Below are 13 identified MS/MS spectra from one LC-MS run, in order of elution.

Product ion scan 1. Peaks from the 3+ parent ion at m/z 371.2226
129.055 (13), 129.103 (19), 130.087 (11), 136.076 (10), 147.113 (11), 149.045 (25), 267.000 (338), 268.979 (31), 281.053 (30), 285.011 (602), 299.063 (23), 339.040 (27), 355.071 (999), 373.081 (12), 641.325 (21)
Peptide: KKHEELLSK (fairly confident, 90%)
Modifications: none | Share of listed intensity explained: 2% | Organism: Saccharomyces cerevisiae
Ion assignments:
129.103  b2++
130.087  y1-NH3
147.113  y1

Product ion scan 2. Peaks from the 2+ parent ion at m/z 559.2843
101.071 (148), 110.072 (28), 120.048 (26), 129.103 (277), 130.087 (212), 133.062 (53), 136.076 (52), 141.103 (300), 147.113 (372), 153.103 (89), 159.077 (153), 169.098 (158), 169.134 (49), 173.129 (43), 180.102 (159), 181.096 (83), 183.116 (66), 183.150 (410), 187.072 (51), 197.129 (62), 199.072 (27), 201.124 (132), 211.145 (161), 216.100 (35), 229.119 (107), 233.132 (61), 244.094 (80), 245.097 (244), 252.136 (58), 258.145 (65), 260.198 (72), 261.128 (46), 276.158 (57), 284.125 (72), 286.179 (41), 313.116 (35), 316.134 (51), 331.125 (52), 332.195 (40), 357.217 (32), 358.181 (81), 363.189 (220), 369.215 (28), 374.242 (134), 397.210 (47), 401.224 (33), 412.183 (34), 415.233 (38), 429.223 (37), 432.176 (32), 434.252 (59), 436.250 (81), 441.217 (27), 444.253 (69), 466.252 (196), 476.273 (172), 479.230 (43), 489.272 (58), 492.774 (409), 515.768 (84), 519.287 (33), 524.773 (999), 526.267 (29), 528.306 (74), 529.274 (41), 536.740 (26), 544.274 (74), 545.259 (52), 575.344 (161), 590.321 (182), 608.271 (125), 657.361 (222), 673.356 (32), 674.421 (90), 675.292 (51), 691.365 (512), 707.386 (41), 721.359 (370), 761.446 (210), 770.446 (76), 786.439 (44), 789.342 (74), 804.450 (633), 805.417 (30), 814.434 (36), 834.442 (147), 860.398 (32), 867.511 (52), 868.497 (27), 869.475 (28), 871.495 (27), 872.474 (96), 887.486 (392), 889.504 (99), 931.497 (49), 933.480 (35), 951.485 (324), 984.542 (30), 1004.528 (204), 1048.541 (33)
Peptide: DAPIIEM(ox)AGGK (confident, 99%)
Modifications: oxidation on M7 | Share of listed intensity explained: 22% | Organism: Saccharomyces cerevisiae
Ion assignments:
129.103  y1-H2O
130.087  y1-NH3
147.113  y1
159.077  a2
187.072  b2
284.125  b3
332.195  y4
369.215  a4
397.210  b4
415.233  y5-CH4SO
434.252  y9-CH4SO++
466.252  y9++
479.230  y5
544.274  y6-CH4SO
608.271  y6
657.361  y7-CH4SO
721.359  y7
770.446  y8-CH4SO
834.442  y8
931.497  y9
Probable second peptide in the scan: IDQSVVISEK, 2+, precursor 559.31. Ions: b2 229.119, y2 276.158, y3 363.189, y4 476.273, y5 575.344, y7 761.446, y8 889.504, y9 1004.528

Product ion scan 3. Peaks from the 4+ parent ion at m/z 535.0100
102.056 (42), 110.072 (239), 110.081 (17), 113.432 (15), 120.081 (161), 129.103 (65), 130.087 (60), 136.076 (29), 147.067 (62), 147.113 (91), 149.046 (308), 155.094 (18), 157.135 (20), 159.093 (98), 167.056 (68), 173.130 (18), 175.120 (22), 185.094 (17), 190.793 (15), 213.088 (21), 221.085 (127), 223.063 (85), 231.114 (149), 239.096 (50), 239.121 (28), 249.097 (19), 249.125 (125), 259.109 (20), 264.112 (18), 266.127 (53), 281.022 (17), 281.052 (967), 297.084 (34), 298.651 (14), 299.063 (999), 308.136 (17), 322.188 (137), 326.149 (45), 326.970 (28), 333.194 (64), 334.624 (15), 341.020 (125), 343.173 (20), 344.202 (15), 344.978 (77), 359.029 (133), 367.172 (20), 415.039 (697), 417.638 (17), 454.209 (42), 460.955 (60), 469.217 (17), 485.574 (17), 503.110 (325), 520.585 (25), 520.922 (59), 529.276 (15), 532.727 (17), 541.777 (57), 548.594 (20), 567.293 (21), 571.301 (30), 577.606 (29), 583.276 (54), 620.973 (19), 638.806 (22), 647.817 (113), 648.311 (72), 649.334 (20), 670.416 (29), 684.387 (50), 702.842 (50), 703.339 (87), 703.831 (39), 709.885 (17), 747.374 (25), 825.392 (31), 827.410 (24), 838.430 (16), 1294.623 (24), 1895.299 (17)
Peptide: EFISTHQPDSSSHLTHWK (confident, 99%)
Modifications: none | Share of listed intensity explained: 24% | Organism: Saccharomyces cerevisiae
Ion assignments:
102.056  a1
110.072  immonium H
120.081  immonium F
129.103  y1-H2O
130.087  y1-NH3
147.113  y1
159.093  immonium W
249.125  a2
259.109  b2-H2O
308.136  internal-STH-H2O
326.149  internal-STH
333.194  y2
367.172  internal-THQ
454.209  internal-STHQ
520.585  y13+++
541.777  y9++
571.301  y4
583.276  y15+++
620.973  y16+++
638.806  y11-H2O++
647.817  y11++
684.387  y5
702.842  y12-H2O++
703.339  y12-NH3++
825.392  b7-H2O
1294.623  y11

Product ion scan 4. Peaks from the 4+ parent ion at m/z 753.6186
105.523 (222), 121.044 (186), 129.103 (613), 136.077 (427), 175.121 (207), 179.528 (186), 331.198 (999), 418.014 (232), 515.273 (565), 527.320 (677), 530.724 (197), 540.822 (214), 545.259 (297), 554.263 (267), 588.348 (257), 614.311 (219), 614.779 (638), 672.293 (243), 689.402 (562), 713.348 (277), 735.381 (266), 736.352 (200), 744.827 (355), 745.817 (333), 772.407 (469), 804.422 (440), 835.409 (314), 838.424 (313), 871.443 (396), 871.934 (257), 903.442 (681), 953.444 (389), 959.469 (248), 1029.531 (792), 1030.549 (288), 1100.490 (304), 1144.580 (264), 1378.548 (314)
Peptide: TPHEIQEANSVDM(ox)SALKDPQTDADRVK (fairly confident, 90%)
Modifications: oxidation on M13 | Share of listed intensity explained: 38% | Organism: Saccharomyces cerevisiae
Ion assignments:
129.103  y1-H2O
515.273  y9++
545.259  b10-H2O++
554.263  b10++
588.348  y5
772.407  y14++
804.422  y7
835.409  b7
871.443  y16-CH4SO++
903.442  y16++
1029.531  y9
1144.580  y10

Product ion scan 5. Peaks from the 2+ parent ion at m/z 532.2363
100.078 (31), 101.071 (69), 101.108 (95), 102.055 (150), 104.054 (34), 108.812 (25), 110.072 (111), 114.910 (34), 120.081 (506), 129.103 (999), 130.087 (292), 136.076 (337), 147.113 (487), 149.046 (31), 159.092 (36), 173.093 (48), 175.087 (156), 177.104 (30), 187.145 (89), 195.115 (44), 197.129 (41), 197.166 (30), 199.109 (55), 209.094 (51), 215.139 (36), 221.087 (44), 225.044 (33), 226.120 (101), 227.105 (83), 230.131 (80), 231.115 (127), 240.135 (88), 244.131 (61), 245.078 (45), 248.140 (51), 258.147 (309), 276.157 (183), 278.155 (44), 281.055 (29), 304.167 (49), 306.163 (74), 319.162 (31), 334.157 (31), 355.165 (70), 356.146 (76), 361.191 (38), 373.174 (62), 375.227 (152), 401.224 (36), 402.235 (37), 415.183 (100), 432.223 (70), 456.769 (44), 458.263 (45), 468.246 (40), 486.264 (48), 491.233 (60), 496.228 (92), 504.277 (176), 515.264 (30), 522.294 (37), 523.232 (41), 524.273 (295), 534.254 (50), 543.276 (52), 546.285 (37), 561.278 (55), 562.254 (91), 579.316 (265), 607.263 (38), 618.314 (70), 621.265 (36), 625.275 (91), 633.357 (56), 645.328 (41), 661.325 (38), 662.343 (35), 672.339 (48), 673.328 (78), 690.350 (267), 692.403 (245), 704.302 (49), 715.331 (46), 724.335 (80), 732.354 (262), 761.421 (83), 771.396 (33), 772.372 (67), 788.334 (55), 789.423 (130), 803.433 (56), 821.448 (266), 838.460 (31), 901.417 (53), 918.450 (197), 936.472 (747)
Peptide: QFYEAM(ox)MK (fairly confident, 95%)
Modifications: oxidation on M6 | Share of listed intensity explained: 33% | Organism: Saccharomyces cerevisiae
Ion assignments:
101.071  a1
101.108  immonium K
102.055  immonium E
104.054  immonium M
120.081  immonium F
129.103  y1-H2O
130.087  y1-NH3
136.076  immonium Y
147.113  y1
248.140  a2
278.155  y2
361.191  y3-CH4SO
496.228  y4
523.232  parent-H2O++
607.263  y5-H2O
621.265  b5-H2O
625.275  y5
724.335  y6-CH4SO
788.334  y6
Probable second peptide in the scan: KDELGFVEK, 2+, precursor 532.79. Ions: b2 244.131, y2 276.157, b3 373.174, y3 375.227, y4 522.294, y5 579.316, b6 690.350, y6 692.403, b7 789.423, y7 821.448, y8 936.472

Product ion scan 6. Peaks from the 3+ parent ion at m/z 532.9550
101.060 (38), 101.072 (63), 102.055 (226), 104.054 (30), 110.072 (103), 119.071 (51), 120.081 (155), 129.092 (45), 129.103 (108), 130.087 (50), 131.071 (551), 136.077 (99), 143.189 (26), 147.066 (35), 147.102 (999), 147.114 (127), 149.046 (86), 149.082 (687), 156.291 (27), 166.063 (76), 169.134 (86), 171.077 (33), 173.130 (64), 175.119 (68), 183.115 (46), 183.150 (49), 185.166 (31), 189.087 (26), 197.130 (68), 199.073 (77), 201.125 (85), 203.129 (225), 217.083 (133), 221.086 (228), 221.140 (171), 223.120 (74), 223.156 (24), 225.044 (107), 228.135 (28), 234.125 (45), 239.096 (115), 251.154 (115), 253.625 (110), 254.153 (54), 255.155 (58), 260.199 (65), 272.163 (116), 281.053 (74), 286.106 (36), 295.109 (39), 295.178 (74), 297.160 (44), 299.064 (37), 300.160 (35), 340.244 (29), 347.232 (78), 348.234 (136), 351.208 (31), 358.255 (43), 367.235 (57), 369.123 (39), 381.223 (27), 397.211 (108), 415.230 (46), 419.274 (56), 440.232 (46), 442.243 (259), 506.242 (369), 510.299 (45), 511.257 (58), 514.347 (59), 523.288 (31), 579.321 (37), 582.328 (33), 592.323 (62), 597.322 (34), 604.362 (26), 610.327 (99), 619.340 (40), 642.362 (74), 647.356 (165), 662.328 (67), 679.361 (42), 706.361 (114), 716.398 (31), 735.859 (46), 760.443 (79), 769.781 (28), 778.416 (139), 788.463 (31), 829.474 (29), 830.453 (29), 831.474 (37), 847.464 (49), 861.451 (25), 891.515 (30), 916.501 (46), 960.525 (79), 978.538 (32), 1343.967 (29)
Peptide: VPPTQSPALSIPM(ox)SR (fairly confident, 90%)
Modifications: oxidation on M13 | Share of listed intensity explained: 19% | Organism: Saccharomyces cerevisiae
Ion assignments:
101.072  immonium Q
104.054  immonium M
169.134  a2
175.119  y1
197.130  b2
253.625  y4++
442.243  y4-CH4SO
506.242  y4
523.288  b5
582.328  a6
592.323  b6-H2O
610.327  b6
619.340  y5
642.362  y6-CH4SO
706.361  y6
778.416  b8
891.515  b9
960.525  b10-H2O
978.538  b10

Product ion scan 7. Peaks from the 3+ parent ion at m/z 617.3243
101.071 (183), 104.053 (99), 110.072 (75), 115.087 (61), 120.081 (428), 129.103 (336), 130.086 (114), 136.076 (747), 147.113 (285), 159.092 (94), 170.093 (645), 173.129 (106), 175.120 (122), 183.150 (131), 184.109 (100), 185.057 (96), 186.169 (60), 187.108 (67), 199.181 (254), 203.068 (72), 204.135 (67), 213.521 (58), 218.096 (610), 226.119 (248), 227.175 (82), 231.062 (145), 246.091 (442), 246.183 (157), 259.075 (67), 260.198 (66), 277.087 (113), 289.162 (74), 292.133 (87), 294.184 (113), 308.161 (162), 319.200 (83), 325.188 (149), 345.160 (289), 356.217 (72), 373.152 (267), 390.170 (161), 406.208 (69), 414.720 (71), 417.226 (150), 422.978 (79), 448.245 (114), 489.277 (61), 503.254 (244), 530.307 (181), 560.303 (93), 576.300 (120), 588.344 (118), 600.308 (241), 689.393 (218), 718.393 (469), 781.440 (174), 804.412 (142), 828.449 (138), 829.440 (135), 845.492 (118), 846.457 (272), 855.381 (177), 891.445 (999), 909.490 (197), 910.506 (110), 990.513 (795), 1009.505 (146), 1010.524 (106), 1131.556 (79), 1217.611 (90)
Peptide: IIEM(ox)IPQYQTSIQNR (confident, 99%)
Modifications: oxidation on M4 | Share of listed intensity explained: 27% | Organism: Saccharomyces cerevisiae
Ion assignments:
101.071  immonium Q
104.053  immonium M
136.076  immonium Y
175.120  y1
199.181  a2
227.175  b2
289.162  y2
356.217  b3
390.170  internal-IEM(ox)
414.720  y7-H2O++
417.226  y3
503.254  b4
530.307  y4
600.308  y5-NH3
718.393  y6
846.457  y7
1009.505  y8
1217.611  y10-NH3

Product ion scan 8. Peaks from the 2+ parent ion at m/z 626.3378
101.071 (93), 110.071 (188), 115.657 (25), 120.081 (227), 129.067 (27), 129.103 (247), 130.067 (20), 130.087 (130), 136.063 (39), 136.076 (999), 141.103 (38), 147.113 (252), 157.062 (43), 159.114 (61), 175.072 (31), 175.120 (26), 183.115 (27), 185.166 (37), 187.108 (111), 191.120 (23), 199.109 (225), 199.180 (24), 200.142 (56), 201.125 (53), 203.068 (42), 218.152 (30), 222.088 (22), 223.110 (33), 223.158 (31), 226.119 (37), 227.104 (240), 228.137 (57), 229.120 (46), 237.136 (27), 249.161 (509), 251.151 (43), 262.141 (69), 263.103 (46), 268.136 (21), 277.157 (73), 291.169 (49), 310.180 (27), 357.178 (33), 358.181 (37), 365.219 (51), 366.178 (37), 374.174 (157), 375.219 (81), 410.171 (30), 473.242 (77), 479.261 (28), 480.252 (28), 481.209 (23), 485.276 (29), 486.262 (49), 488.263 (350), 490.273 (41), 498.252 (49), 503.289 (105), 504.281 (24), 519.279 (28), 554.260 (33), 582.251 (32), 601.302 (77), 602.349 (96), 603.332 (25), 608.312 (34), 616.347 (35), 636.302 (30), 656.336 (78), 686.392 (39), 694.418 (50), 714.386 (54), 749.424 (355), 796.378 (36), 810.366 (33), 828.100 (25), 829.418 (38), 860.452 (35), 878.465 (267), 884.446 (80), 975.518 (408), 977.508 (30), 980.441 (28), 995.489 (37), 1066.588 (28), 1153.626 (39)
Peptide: LYPEFVQLDK (confident, 99%)
Modifications: none | Share of listed intensity explained: 70% | Organism: Saccharomyces cerevisiae
Ion assignments:
101.071  immonium Q
120.081  immonium F
129.103  y1-H2O
130.087  y1-NH3
136.076  immonium Y
147.113  y1
199.109  internal-PE-CO
200.142  internal-VQ-CO
201.125  internal-LD-CO
227.104  internal-PE
228.137  internal-VQ
229.120  internal-LD
249.161  a2
262.141  y2
277.157  b2
357.178  internal-QLD
374.174  internal-PEF
473.242  internal-PEFV
479.261  y8-H2O++
485.276  y4-H2O
486.262  y4-NH3
488.263  y8++
503.289  y4
601.302  internal-PEFVQ
602.349  y5
714.386  internal-PEFVQL
749.424  y6
860.452  y7-H2O
878.465  y7
975.518  y8

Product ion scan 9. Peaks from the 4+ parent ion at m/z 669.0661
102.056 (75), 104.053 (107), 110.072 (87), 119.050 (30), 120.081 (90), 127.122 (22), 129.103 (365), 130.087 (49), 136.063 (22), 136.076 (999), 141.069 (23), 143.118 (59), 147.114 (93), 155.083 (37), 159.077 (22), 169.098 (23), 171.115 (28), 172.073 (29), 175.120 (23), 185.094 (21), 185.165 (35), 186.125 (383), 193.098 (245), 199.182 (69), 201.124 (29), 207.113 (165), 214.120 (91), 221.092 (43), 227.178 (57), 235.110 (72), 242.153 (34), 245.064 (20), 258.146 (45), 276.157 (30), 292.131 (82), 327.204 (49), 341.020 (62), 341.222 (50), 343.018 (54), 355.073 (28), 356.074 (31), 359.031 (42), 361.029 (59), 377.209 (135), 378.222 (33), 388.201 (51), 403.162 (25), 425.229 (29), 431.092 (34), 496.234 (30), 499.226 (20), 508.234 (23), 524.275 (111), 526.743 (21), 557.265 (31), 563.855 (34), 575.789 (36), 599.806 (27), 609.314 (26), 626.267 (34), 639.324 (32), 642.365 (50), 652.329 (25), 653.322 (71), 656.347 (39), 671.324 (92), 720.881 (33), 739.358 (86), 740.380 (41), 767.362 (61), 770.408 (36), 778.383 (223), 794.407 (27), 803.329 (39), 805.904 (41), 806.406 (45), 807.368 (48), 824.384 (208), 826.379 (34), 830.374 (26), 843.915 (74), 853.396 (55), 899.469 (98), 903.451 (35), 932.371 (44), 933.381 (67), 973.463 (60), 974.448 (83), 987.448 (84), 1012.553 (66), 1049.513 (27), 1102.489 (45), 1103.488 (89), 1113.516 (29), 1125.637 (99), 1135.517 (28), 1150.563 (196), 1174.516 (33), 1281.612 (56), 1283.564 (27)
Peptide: GYGKPSLGGPFHLEDMYGNEFTEK (confident, 99%)
Modifications: none | Share of listed intensity explained: 55% | Organism: Saccharomyces cerevisiae
Ion assignments:
102.056  immonium E
104.053  immonium M
110.072  immonium H
120.081  immonium F
129.103  y1-H2O
130.087  y1-NH3
136.076  immonium Y
143.118  internal-LG-CO
147.114  y1
155.083  internal-GP
171.115  internal-LG
172.073  internal-GN
185.094  internal-PS
186.125  internal-GK
193.098  a2
201.124  internal-SL
221.092  b2
258.146  y2-H2O
276.157  y2
377.209  y3
388.201  b4-H2O
524.275  y4
599.806  b12++
653.322  y5
656.347  b13++
720.881  b14++
767.362  y6
778.383  b15++
807.368  y7-NH3
824.384  y7
843.915  b16++
987.448  y8

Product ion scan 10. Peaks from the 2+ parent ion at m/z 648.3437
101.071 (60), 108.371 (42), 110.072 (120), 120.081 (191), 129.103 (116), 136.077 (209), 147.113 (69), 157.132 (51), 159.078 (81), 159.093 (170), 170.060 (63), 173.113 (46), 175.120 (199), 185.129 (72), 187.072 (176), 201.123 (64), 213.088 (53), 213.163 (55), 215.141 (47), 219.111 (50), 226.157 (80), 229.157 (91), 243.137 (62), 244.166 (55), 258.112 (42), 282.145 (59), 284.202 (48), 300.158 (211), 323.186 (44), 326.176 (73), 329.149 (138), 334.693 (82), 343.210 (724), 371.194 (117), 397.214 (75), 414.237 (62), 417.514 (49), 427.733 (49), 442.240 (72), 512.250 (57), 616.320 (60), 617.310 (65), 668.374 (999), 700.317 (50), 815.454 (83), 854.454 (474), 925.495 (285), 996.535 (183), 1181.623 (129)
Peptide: GEIAAWPLDPAR (confident, 99%)
Modifications: none | Share of listed intensity explained: 66% | Organism: Saccharomyces cerevisiae
Ion assignments:
159.078  a2
159.093  immonium W
175.120  y1
185.129  internal-IA
187.072  b2
213.088  internal-DP
215.141  internal-EI-CO
243.137  internal-EI
282.145  b3-H2O
300.158  b3
326.176  y6-NH3++
334.693  y6++
343.210  y3
371.194  b4
397.214  internal-LDPA
427.733  y7++
512.250  internal-WPLD
668.374  y6
854.454  y7
925.495  y8
996.535  y9

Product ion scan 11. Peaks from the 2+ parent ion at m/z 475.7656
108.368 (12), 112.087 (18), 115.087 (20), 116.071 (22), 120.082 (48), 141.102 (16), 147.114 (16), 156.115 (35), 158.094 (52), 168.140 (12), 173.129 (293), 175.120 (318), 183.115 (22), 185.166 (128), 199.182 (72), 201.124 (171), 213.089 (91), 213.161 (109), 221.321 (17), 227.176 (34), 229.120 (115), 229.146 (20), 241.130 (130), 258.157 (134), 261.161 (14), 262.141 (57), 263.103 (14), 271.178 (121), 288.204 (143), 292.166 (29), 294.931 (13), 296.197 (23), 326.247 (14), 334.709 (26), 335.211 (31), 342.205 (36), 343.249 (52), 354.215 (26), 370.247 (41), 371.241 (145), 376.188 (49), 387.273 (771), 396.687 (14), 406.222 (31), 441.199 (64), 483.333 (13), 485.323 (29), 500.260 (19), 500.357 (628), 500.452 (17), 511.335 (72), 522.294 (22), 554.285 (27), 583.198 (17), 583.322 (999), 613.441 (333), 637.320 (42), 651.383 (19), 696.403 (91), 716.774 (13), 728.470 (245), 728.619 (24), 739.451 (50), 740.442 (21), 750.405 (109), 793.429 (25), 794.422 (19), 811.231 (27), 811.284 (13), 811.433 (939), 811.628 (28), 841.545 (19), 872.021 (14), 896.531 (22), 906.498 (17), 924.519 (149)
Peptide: SIIDFIDK (fairly confident, 90%)
Modifications: none | Share of listed intensity explained: 10% | Organism: Saccharomyces cerevisiae
Ion assignments:
120.082  immonium F
147.114  y1
173.129  a2
183.115  b2-H2O
201.124  b2
262.141  y2
296.197  b3-H2O
522.294  y4
637.320  y5
750.405  y6

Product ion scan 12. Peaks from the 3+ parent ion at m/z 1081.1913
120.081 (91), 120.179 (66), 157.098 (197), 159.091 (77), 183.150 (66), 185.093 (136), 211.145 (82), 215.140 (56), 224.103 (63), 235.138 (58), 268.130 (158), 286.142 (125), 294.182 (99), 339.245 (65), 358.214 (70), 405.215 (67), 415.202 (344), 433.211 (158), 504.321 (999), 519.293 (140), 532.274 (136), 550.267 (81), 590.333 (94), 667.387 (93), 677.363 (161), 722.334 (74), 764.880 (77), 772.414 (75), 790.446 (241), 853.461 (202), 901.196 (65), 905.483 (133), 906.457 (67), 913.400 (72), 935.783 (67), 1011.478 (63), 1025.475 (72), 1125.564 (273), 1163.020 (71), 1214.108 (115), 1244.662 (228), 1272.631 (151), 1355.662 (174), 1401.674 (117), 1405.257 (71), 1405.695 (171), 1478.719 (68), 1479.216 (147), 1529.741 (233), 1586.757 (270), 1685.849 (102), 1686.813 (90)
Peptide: SPTFVGDLTMAHEGIVGGAEFGYDISAGSISR (fairly confident, 90%)
Modifications: none | Share of listed intensity explained: 55% | Organism: Saccharomyces cerevisiae
Ion assignments:
120.081  immonium F
157.098  a2
185.093  b2
215.140  internal-LT
268.130  b3-H2O
286.142  b3
358.214  y3-NH3
405.215  a4
415.202  b4-H2O
433.211  b4
519.293  y5
532.274  b5
590.333  y6
677.363  y7
722.334  b14++
790.446  y8
905.483  y9
1125.564  y11
1272.631  y12
1355.662  y27++
1401.674  y13
1478.719  y29++
1479.216  y29++ isotope
1529.741  y15
1586.757  y16
1685.849  y17

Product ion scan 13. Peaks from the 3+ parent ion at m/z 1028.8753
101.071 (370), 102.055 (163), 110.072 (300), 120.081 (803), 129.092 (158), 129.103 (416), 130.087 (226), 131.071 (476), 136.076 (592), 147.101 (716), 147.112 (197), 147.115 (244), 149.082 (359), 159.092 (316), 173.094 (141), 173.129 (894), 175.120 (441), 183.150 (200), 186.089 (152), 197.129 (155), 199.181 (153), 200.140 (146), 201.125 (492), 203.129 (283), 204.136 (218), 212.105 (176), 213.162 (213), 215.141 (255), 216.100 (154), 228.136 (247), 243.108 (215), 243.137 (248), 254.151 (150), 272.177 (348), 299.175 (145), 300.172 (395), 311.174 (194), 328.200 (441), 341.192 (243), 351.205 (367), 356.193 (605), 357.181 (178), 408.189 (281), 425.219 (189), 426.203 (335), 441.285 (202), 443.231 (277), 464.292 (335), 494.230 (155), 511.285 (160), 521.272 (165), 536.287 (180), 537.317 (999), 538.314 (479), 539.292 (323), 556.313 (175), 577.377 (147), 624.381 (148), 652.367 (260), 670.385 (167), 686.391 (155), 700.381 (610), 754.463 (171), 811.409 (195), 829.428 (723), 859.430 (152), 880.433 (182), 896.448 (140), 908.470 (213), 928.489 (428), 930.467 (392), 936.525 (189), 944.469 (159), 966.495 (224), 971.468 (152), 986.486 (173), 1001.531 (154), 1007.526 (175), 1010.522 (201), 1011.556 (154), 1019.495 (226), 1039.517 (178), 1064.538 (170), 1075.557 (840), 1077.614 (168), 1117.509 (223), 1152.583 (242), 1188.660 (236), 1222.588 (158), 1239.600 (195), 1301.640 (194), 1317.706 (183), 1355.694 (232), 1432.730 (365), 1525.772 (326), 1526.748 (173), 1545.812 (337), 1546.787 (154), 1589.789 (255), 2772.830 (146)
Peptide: SIGNALLIELNDGTQLDEIFVEYPVGHK (confident, 99%)
Modifications: none | Share of listed intensity explained: 44% | Organism: Saccharomyces cerevisiae
Ion assignments:
101.071  immonium Q
102.055  immonium E
110.072  immonium H
120.081  immonium F
129.103  y1-H2O
130.087  y1-NH3
136.076  immonium Y
147.112  y1
173.129  a2
201.125  b2
243.108  internal-GNA
254.151  internal-PVG
299.175  internal-NAL
341.192  y3
356.193  internal-IGNA
357.181  internal-ELN
425.219  b5-H2O
426.203  b5-NH3
443.231  b5
537.317  y5
539.292  b6-NH3
556.313  b6
652.367  b7-NH3
700.381  y6
811.409  y7-H2O
829.428  y7
928.489  y8
1075.557  y9
1188.660  y10
1317.706  y11
1432.730  y12
1545.812  y13

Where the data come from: The sample is from Saccharomyces cerevisiae. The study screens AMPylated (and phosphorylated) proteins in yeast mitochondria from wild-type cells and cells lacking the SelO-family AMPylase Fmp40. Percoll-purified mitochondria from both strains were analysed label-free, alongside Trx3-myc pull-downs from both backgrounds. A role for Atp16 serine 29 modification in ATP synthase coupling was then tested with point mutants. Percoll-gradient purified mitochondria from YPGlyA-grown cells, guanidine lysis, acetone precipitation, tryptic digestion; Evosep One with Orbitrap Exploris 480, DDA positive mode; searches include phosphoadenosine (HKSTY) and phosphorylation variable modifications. Conditions of this sample: material: mitochondria; genotype: wild type; method: Orbitrap Exploris 480, DDA positive mode. Digestion was done with trypsin. Fragmentation mode: HCD.